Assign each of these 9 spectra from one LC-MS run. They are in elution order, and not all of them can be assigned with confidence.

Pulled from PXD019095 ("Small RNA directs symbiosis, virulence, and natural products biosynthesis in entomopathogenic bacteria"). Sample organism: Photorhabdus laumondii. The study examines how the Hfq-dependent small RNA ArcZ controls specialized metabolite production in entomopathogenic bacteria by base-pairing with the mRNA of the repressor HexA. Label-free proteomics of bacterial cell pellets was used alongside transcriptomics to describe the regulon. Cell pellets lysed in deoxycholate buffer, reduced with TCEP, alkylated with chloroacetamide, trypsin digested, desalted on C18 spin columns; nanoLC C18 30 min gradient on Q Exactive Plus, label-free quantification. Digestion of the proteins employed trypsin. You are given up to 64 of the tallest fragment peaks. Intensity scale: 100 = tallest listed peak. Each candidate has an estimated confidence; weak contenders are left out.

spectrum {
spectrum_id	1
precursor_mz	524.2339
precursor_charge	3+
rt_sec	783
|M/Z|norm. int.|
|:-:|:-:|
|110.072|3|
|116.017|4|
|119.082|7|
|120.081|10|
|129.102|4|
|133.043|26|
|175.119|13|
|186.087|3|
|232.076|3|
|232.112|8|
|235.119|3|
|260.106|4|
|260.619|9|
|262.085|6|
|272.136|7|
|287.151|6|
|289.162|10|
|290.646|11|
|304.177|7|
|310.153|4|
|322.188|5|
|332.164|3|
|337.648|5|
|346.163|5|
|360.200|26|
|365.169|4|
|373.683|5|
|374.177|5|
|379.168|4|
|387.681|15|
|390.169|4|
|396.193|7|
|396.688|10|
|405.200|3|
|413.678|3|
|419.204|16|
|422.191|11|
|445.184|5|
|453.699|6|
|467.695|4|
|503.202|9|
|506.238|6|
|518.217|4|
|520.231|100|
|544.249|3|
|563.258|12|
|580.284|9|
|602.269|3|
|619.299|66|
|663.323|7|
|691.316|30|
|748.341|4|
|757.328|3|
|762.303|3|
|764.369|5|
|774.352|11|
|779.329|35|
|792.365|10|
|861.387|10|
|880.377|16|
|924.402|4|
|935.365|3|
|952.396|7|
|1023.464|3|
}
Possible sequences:
#1 FRN[Deamidated]SGQTC[Carbamidomethyl]VC[Carbamidomethyl]ANR | confident
Mods: deamidation on N3, carbamidomethylation on C8 and carbamidomethylation on C10 | Explained intensity: 81% | Protein match: Succinate-semialdehyde dehydrogenase (GPY51_03460, A0A6L9JMJ0) | Position in protein: 284-296 | Precursor neutral mass: 1569.680 Da
Peak labels: y1 = 175.119, y2 = 289.162, y3 = 360.200, y4 = 520.231, y4^2+ = 260.619, y5 = 619.299, y5^2+ = 310.153, y6 = 779.329, y6^2+ = 390.169, y7 = 880.377, b2 = 304.177, b3 = 419.204, b4 = 506.238, b5 = 563.258, b6 = 691.316, b6^2+ = 346.163, b7 = 792.365, b7^2+ = 396.688, b8 = 952.396, y2-NH3 = 272.136, y4-NH3 = 503.202, y5-NH3 = 602.269, y6-NH3 = 762.303, b2-NH3 = 287.151, b6-NH3^2+ = 337.648, b7-H2O = 774.352, b7-H2O^2+ = 387.681, b8-NH3 = 935.365, b8-H2O^2+ = 467.695, a6 = 663.323, a7 = 764.369, a8 = 924.402, int. GQ = 186.087, int. C[Carbamidomethyl]A = 232.076, int. C[Carbamidomethyl]V-CO = 232.112, int. C[Carbamidomethyl]V = 260.106, int. TC[Carbamidomethyl] = 262.085, int. VC[Carbamidomethyl]AN = 445.184, imm F = 120.081, imm C(cam) = 133.043

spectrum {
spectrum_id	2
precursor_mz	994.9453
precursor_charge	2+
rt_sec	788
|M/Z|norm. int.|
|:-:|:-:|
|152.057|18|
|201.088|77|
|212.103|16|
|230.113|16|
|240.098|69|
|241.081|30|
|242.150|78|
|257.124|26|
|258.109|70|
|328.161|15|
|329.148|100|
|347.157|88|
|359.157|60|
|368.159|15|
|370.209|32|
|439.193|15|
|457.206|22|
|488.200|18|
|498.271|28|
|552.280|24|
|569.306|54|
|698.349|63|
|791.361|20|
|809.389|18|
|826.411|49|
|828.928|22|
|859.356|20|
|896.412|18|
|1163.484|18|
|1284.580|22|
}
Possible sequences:
#1 LQQQAEQSQGGEQTEQEA | probable
Mods: none | Explained intensity: 87% | Protein match: Protein-export protein SecB (secB, Q7MY53) | Position in protein: 141-158 | Precursor neutral mass: 1987.876 Da | Peptide ends: one end was not made by the enzyme
Peak labels: y3 = 347.157, y11 = 1163.484, b2 = 242.150, b3 = 370.209, b4 = 498.271, b5 = 569.306, b6 = 698.349, b7 = 826.411, b12 = 1284.580, y2-H2O = 201.088, y3-H2O = 329.148, b5-NH3 = 552.280, b7-NH3 = 809.389, b8-NH3 = 896.412, int. QT-H2O = 212.103, int. QT = 230.113, int. EQ-H2O = 240.098, int. QQ = 257.124, int. EQ = 258.109, int. QQA = 328.161, int. EQT = 359.157, int. QQAE = 457.206, int. EQTE = 488.200

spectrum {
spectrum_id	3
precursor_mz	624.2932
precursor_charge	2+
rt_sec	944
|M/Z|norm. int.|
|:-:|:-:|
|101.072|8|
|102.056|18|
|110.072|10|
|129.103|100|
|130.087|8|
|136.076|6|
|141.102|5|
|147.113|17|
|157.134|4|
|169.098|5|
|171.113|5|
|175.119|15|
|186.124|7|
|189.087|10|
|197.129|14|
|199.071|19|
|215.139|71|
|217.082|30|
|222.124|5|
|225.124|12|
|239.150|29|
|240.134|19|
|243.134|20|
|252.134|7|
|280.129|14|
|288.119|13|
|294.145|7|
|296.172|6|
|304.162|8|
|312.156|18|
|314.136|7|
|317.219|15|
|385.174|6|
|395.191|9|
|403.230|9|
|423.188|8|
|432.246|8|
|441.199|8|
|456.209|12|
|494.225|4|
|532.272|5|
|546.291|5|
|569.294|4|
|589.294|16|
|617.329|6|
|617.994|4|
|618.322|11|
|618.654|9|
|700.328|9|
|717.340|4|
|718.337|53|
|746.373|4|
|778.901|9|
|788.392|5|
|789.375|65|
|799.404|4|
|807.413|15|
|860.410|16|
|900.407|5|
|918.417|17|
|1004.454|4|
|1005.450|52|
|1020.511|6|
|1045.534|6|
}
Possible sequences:
#1 ELSEAQ[Deamidated]GEVER | possible
Precursor neutral mass: 1246.572 Da
Peak labels: y1 = 175.119, y2 = 304.162, y3 = 403.230, y4 = 532.272, y5 = 589.294, y6 = 718.337, y7 = 789.375, y7^2+ = 395.191, y8 = 918.417, y9 = 1005.450, b2 = 243.134, y6-H2O = 700.328, y8-H2O = 900.407, y9-H2O^2+ = 494.225, b2-H2O = 225.124, b3-H2O = 312.156, b4-H2O = 441.199, a1 = 102.056, a2 = 215.139, int. SE-CO = 189.087, int. SE-H2O = 199.071, int. SE = 217.082, int. SEA = 288.119

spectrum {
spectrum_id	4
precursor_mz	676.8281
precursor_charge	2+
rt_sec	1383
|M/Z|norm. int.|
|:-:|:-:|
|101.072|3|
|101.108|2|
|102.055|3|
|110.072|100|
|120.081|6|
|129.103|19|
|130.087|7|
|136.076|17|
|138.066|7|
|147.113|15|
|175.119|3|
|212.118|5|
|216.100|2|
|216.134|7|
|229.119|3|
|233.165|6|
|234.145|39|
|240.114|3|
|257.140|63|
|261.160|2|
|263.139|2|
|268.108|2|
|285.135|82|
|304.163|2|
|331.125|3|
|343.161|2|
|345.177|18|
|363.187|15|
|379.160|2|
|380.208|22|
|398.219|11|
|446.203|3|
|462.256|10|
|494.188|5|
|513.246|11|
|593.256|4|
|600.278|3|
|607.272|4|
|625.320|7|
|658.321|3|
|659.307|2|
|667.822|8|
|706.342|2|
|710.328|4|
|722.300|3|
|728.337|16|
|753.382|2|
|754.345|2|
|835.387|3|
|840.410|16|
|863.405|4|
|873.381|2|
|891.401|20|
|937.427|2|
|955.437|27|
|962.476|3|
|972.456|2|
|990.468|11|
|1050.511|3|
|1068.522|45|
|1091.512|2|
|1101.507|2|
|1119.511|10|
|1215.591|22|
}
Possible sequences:
#1 HFIN[Deamidated]SQYVESK | confident
Mods: deamidation on N4 | Explained intensity: 93% | Protein match: Salicylaldehyde dehydrogenase (plu2349, Q7N4I8) | Position in protein: 8-18 | Precursor neutral mass: 1351.642 Da
Peak labels: y1 = 147.113, y2 = 234.145, y3 = 363.187, y4 = 462.256, y5 = 625.320, y6 = 753.382, y7 = 840.410, y8 = 955.437, y9 = 1068.522, y10 = 1215.591, b2 = 285.135, b3 = 398.219, b4 = 513.246, b5 = 600.278, b6 = 728.337, b7 = 891.401, b7^2+ = 446.203, b8 = 990.468, b9 = 1119.511, y1-H2O = 129.103, y1-NH3 = 130.087, y2-H2O = 216.134, y3-H2O = 345.177, y8-H2O = 937.427, y9-H2O = 1050.511, b3-H2O = 380.208, b6-H2O = 710.328, b8-H2O = 972.456, b9-H2O = 1101.507, a2 = 257.140, a7 = 863.405, a8 = 962.476, a9 = 1091.512, parent-H2O^2+ = 667.822, int. SQ = 216.100, int. IN[Deamidated] = 229.119, int. FI-CO = 233.165, int. FI = 261.160, int. YV = 263.139, int. N[Deamidated]SQ = 331.125, int. SQY = 379.160, int. N[Deamidated]SQY = 494.188, imm Q = 101.072, imm K = 101.108, imm E = 102.055, imm H = 110.072, imm F = 120.081, imm Y = 136.076

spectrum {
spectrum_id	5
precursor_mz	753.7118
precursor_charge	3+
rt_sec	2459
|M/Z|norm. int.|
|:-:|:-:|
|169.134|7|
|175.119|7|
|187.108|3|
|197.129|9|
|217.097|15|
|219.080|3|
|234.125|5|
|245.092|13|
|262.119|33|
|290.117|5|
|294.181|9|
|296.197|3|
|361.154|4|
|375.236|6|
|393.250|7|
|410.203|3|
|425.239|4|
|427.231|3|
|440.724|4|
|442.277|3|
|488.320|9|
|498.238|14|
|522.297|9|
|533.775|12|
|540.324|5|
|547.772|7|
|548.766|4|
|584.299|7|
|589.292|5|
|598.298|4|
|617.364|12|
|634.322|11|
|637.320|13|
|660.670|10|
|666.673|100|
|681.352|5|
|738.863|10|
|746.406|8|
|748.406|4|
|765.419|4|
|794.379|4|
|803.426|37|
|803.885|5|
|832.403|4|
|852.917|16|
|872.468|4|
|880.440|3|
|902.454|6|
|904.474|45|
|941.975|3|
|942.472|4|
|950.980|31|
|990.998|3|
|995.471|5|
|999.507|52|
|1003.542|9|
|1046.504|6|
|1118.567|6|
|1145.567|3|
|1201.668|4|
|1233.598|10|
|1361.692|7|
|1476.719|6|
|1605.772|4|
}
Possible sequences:
#1 FNPPVVEN[Deamidated]KDDVTGEELTVR | confident
Mods: deamidation on N8 | Explained intensity: 77% | Protein match: Adenylate kinase (adk, Q7N0P5) | Position in protein: 137-156 | Precursor neutral mass: 2258.114 Da
Peak labels: y1 = 175.119, y3 = 375.236, y4 = 488.320, y5 = 617.364, y6 = 746.406, y7 = 803.426, y8 = 904.474, y9 = 1003.542, y10 = 1118.567, y11 = 1233.598, y12 = 1361.692, y12^2+ = 681.352, y13 = 1476.719, y13^2+ = 738.863, y14 = 1605.772, y15^2+ = 852.917, y16^2+ = 902.454, y17^2+ = 950.980, y17^3+ = 634.322, y18^2+ = 999.507, y18^3+ = 666.673, b2 = 262.119, y14-H2O^2+ = 794.379, y17-H2O^2+ = 941.975, y17-NH3^2+ = 942.472, y18-NH3^2+ = 990.998, b2-NH3 = 245.092, a2 = 234.125, int. PV-CO = 169.134, int. PV = 197.129, int. PPV = 294.181, int. PVV = 296.197, int. PPVV = 393.250, int. PVVE = 425.239, int. PPVVE = 522.297, int. PPVVEN[Deamidated] = 637.320

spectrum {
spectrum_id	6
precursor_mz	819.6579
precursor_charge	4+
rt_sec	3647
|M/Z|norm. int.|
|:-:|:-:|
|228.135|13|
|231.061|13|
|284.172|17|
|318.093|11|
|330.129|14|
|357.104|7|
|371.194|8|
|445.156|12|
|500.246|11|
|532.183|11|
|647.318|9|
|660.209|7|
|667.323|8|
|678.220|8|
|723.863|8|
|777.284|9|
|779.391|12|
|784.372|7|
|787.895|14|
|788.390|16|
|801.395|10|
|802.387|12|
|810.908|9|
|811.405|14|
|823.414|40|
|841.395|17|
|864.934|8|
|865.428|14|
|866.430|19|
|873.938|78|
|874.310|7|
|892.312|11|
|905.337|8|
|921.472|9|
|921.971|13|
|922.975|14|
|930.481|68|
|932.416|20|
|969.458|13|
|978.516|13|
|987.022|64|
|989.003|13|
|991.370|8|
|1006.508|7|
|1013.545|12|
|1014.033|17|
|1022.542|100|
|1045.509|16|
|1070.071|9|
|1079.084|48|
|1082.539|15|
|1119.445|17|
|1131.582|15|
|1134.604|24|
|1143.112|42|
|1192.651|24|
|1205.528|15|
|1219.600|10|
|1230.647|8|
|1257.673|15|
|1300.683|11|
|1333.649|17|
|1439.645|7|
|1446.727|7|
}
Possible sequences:
#1 DVN[Deamidated]DSGSSEVQIALLTAQINHLQGHFSEHK | confident
Mods: deamidation on N3 | Explained intensity: 77% | Protein match: Small ribosomal subunit protein uS15 (rpsO, Q7MYY9) | Position in protein: 18-47 | Precursor neutral mass: 3274.602 Da
Peak labels: y2 = 284.172, y4 = 500.246, y5 = 647.318, y6 = 784.372, y7 = 841.395, y8 = 969.458, y9 = 1082.539, y10 = 1219.600, y11 = 1333.649, y11^2+ = 667.323, y12 = 1446.727, y12^2+ = 723.863, y13^2+ = 787.895, y14^2+ = 823.414, y15^2+ = 873.938, y16^2+ = 930.481, y17^2+ = 987.022, y18^2+ = 1022.542, y19^2+ = 1079.084, y20^2+ = 1143.112, y21^2+ = 1192.651, y23^2+ = 1300.683, b3 = 330.129, b4 = 445.156, b5 = 532.183, b9 = 892.312, b11 = 1119.445, y15-H2O^2+ = 864.934, y15-NH3^2+ = 865.428, y16-H2O^2+ = 921.472, y16-NH3^2+ = 921.971, y17-NH3^2+ = 978.516, y18-H2O^2+ = 1013.545, y18-NH3^2+ = 1014.033, y19-H2O^2+ = 1070.071, y20-NH3^2+ = 1134.604, b9-H2O = 874.310, int. VQ = 228.135, int. N[Deamidated]D = 231.061, int. N[Deamidated]DS = 318.093, y13^2+ isotope = 788.390

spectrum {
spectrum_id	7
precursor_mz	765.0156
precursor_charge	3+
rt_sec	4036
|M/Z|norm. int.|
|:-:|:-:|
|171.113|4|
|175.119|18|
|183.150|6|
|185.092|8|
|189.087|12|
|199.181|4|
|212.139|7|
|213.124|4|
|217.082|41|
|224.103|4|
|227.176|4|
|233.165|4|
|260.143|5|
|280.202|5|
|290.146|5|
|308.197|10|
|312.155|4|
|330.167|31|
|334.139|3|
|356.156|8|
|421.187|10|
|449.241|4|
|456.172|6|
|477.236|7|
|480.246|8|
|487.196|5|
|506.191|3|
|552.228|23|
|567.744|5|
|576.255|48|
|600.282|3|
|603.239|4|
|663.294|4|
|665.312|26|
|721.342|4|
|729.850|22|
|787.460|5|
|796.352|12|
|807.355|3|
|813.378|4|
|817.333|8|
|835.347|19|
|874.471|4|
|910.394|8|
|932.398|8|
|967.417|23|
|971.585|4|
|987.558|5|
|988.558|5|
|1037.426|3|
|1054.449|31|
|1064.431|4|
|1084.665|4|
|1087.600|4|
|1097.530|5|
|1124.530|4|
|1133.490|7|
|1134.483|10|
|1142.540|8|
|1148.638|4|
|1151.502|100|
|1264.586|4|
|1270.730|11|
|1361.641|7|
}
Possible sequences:
#1 SELFGEN[Deamidated]GPPLPSGNMLMMDR | possible
Precursor neutral mass: 2292.025 Da
Peak labels: y1 = 175.119, y2 = 290.146, y3 = 421.187, y4 = 552.228, y5 = 665.312, y6 = 796.352, y7 = 910.394, y8 = 967.417, y9 = 1054.449, y10 = 1151.502, y10^2+ = 576.255, y11 = 1264.586, y12 = 1361.641, y13^2+ = 729.850, b2 = 217.082, b3 = 330.167, b4 = 477.236, b6 = 663.294, b8 = 835.347, b9 = 932.398, b11 = 1142.540, y9-NH3 = 1037.426, y10-H2O = 1133.490, y10-NH3 = 1134.483, y10-NH3^2+ = 567.744, y13-NH3^2+ = 721.342, y15-NH3^2+ = 807.355, b3-H2O = 312.155, b8-H2O = 817.333, b11-H2O = 1124.530, a2 = 189.087, a4 = 449.241, int. PS = 185.092, int. PPL = 308.197, int. FGE = 334.139, int. PSGN = 356.156, int. PSGNM = 487.196, int. PSGNML = 600.282

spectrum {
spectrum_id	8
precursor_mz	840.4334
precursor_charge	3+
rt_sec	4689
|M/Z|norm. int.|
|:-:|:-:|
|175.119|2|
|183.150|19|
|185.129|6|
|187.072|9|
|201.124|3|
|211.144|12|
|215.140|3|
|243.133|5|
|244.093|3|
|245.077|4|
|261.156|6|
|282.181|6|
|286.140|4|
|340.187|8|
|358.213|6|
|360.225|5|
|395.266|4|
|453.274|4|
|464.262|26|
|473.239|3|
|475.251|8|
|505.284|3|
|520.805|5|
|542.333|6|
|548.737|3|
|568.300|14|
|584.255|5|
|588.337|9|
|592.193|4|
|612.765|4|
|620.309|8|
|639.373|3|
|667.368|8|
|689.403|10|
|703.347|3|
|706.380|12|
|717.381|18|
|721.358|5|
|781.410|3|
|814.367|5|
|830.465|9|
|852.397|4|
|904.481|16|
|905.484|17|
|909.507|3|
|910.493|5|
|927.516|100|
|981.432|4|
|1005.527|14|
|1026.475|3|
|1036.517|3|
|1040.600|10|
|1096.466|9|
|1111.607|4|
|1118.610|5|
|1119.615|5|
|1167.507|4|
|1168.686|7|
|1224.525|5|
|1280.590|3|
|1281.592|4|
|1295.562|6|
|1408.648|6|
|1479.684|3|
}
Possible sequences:
#1 IAPIFFN[Deamidated]TMEDAGALPIELDVNK | probable
Mods: deamidation on N7 | Explained intensity: 73% | Protein match: Aconitate hydratase B (acnB, A0A6L9JHQ3) | Position in protein: 278-300 | Precursor neutral mass: 2518.278 Da
Peak labels: y2 = 261.156, y3 = 360.225, y4 = 475.251, y5 = 588.337, y6 = 717.381, y7 = 830.465, y8 = 927.516, y8^2+ = 464.262, y9 = 1040.600, y9^2+ = 520.805, b2 = 185.129, b3 = 282.181, b4 = 395.266, b5 = 542.333, b6 = 689.403, b8 = 905.484, b9 = 1036.517, b11 = 1280.590, b13 = 1408.648, b14 = 1479.684, y8-H2O = 909.507, y8-NH3 = 910.493, int. PI-CO = 183.150, int. DA = 187.072, int. PI = 211.144, int. IE-CO = 215.140, int. IE = 243.133, int. DAG = 244.093, int. ED = 245.077, int. PIE = 340.187, int. PIF = 358.213, int. LPIE = 453.274, int. PIFF = 505.284, int. PIELD = 568.300, int. PIFFN[Deamidated] = 620.309, int. PIELDV = 667.368, int. PIFFN[Deamidated]T = 721.358, b11 isotope = 1281.592

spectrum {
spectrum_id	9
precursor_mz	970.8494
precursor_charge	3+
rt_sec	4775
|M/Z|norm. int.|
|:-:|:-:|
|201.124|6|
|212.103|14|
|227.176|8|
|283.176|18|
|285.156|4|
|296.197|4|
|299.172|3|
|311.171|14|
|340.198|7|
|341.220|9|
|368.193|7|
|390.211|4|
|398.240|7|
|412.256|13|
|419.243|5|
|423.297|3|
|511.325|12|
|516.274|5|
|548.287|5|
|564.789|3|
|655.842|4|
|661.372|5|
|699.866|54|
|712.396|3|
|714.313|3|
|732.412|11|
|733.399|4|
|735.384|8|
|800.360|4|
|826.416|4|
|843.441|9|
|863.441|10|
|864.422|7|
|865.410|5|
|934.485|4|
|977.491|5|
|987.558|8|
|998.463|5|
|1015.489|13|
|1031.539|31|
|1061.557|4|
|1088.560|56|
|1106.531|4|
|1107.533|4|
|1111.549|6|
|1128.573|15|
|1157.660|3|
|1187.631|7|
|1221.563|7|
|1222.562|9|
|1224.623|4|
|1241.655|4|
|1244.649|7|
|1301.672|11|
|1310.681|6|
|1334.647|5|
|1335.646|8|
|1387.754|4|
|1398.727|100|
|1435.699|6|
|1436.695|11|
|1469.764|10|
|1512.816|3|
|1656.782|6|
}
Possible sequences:
#1 IINAVSNMN[Deamidated]GIISLAPGGVGPAMALEMIR | probable
Mods: deamidation on N9 | Explained intensity: 77% | Protein match: Valine--pyruvate transaminase (GPY51_07985, A0A6L9JPZ8) | Position in protein: 266-294 | Precursor neutral mass: 2909.526 Da
Peak labels: y3 = 419.243, y4 = 548.287, y5 = 661.372, y6 = 732.412, y7 = 863.441, y8 = 934.485, y9 = 1031.539, y9^2+ = 516.274, y10 = 1088.560, y11 = 1187.631, y12 = 1244.649, y13 = 1301.672, y14 = 1398.727, y14^2+ = 699.866, y15 = 1469.764, y15^2+ = 735.384, b2 = 227.176, b3 = 341.220, b4 = 412.256, b5 = 511.325, b7 = 712.396, b8 = 843.441, b10 = 1015.489, b11 = 1128.573, b12 = 1241.655, b15 = 1512.816, b8-NH3 = 826.416, b10-NH3 = 998.463, b11-NH3 = 1111.549, b12-NH3 = 1224.623, b13-H2O = 1310.681, int. IS = 201.124, int. PGG = 212.103, int. NAV = 285.156, int. INA = 299.172, int. PGGV = 311.171, int. PGGVG = 368.193, int. INAV = 398.240